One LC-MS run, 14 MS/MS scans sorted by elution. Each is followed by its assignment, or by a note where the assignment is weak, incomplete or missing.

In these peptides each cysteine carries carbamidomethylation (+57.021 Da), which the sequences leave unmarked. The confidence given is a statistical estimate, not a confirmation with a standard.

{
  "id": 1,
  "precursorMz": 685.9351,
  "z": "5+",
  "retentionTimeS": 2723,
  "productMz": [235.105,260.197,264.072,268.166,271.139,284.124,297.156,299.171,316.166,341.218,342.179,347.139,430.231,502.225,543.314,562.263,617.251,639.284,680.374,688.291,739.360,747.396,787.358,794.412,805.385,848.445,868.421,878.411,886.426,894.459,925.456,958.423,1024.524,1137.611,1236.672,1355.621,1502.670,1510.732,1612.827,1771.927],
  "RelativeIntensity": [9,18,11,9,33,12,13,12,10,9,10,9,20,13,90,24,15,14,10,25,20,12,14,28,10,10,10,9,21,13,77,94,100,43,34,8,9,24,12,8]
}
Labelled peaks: 260.197: y(2), 543.314: y(5), 680.374: y(6), 794.412: y(7), 925.456: y(8), 1024.524: y(9), 1137.611: y(10), 1236.672: y(11), 271.139: b(3), 342.179: b(4), 958.423: b(10), 805.385: b(16)++, 284.124: PGE internal, 299.171: AQV internal, 341.218: QVI internal, 347.139: M[+15.9949]AQ internal
Candidates:
  GNVAGDSKNDPPKEAESFM[+15.9949]AQVIVMNHPGEIK - 0.90
Neutral mass: 3424.639 Da

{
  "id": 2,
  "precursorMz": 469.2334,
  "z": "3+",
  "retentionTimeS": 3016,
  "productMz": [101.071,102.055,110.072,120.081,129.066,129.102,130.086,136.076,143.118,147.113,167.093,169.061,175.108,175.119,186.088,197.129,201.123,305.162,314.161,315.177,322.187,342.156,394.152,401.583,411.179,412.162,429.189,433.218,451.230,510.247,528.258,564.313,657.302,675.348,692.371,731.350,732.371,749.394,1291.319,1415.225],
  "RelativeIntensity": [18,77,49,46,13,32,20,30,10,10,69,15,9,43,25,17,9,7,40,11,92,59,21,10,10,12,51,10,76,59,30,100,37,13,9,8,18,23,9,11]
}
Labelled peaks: no ion series assigned
Candidates: no peptide assigned
Neutral mass: 1404.678 Da

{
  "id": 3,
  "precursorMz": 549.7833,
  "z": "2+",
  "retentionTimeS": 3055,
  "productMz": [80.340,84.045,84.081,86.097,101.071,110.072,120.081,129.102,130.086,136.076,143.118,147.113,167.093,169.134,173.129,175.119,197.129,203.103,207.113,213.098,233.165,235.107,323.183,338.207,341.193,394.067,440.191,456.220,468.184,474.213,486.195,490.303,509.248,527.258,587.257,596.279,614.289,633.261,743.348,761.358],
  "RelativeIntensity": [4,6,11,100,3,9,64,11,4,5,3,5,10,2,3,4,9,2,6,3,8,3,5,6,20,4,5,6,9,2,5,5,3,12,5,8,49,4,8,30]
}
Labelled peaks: no ion series assigned
Candidates: none found
Neutral mass: 1097.552 Da

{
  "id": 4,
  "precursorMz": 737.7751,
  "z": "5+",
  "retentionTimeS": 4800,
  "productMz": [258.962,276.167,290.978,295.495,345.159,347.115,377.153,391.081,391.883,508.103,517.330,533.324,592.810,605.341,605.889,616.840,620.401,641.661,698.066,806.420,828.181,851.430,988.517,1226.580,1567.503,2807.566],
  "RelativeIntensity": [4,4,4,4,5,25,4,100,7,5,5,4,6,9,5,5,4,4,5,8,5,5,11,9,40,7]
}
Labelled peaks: no ion series assigned
Candidates: no confident match
Neutral mass: 3683.839 Da

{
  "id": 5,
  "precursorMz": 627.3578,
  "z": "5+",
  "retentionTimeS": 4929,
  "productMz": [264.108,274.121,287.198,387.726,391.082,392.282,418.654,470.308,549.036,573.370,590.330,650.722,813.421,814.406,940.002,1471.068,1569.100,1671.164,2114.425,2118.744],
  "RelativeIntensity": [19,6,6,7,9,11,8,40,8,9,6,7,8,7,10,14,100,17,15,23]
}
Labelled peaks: no ion series assigned
Candidates: not identified
Neutral mass: 3131.753 Da

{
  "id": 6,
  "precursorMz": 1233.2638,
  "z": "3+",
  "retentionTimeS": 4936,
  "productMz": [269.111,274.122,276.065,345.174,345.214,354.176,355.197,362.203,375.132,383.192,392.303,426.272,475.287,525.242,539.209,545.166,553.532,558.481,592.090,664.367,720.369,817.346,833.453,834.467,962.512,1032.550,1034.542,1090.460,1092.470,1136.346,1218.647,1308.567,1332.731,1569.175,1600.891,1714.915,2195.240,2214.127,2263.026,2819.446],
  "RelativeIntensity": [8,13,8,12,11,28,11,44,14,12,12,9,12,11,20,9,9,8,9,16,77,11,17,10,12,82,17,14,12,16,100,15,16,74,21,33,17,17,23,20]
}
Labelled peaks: no ion series assigned
Candidates: no confident match
Neutral mass: 3696.770 Da

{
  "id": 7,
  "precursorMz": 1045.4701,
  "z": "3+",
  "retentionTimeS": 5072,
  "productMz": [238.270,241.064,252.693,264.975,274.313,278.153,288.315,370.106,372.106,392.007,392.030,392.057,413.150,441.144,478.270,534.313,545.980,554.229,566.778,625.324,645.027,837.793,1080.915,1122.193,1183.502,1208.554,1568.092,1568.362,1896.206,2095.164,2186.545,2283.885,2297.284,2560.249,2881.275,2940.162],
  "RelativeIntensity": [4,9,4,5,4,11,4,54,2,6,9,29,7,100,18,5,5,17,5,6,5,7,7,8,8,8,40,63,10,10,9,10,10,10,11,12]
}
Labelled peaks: no ion series assigned
Candidates: unknown
Neutral mass: 3133.388 Da

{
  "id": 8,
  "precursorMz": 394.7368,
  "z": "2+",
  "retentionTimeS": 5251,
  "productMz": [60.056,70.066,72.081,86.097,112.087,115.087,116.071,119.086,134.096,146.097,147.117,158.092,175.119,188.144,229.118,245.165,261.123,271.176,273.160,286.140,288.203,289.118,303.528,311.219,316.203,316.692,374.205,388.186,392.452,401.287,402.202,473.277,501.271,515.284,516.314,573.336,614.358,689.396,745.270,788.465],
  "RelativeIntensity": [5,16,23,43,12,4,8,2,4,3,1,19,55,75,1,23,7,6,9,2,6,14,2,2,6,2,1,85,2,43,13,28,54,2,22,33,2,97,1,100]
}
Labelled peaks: no ion series assigned
Candidates: none found
Neutral mass: 787.459 Da

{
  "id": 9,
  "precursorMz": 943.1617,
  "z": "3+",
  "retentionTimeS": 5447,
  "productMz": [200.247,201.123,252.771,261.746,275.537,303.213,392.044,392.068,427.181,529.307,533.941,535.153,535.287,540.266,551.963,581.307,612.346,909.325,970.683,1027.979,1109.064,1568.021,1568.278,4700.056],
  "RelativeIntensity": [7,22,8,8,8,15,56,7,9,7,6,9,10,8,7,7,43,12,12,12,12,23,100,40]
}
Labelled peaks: no ion series assigned
Candidates: unassigned
Neutral mass: 2826.463 Da

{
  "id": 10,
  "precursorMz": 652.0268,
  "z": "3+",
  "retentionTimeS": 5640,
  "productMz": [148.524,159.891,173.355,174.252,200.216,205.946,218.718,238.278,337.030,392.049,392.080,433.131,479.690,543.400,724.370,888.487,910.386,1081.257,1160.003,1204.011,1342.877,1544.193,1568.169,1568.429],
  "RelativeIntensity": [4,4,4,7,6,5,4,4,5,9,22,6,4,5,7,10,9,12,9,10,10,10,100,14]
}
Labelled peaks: 724.370: b(13)++
Candidates:
  INKSKLGNDTYNVVLYL - 0.40
  another sequence or form - 0.60
Neutral mass: 1953.059 Da

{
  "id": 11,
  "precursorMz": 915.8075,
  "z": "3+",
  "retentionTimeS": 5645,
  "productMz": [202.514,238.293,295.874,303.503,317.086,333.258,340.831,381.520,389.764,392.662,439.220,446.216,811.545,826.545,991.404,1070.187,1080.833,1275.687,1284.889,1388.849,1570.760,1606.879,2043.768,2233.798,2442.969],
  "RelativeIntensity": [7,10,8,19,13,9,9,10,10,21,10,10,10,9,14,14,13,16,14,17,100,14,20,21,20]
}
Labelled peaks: no ion series assigned
Candidates: no confident match
Neutral mass: 2744.401 Da

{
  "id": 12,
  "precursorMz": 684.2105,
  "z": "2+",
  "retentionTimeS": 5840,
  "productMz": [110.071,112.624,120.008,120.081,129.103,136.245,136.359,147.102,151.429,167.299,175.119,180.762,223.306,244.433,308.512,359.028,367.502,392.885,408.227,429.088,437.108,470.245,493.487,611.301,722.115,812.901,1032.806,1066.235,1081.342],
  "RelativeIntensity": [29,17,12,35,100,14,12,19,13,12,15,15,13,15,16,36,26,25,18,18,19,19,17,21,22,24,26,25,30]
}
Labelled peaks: no ion series assigned
Candidates: no reliable match
Neutral mass: 1366.406 Da

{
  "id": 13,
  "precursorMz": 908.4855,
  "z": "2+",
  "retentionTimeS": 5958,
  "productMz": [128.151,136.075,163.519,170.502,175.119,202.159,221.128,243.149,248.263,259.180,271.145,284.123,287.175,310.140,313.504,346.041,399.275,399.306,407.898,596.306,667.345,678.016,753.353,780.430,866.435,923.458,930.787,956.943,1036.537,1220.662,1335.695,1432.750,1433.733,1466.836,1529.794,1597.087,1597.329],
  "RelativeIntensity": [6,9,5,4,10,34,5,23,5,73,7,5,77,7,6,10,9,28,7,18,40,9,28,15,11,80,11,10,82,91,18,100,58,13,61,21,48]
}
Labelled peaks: no ion series assigned
Candidates: unidentified
Neutral mass: 1814.956 Da

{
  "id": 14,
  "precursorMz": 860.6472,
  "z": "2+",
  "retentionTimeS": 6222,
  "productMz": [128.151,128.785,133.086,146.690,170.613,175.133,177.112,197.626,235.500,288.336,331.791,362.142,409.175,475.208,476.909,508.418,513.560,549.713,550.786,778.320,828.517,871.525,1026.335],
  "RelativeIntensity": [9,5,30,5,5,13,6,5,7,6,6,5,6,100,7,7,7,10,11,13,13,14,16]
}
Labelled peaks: no ion series assigned
Candidates: unidentified
Neutral mass: 1719.280 Da

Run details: In terms of species, the sample is from Schistosoma mansoni. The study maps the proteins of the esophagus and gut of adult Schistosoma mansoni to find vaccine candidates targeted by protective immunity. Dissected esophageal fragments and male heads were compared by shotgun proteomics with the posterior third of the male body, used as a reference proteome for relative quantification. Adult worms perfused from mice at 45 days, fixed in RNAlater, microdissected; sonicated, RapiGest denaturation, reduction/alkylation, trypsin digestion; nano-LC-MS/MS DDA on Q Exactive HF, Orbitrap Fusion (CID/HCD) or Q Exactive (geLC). Conditions of this sample: material: esophageal fragment; time: adult, 45 days after mouse infection. Protein digestion was performed with trypsin.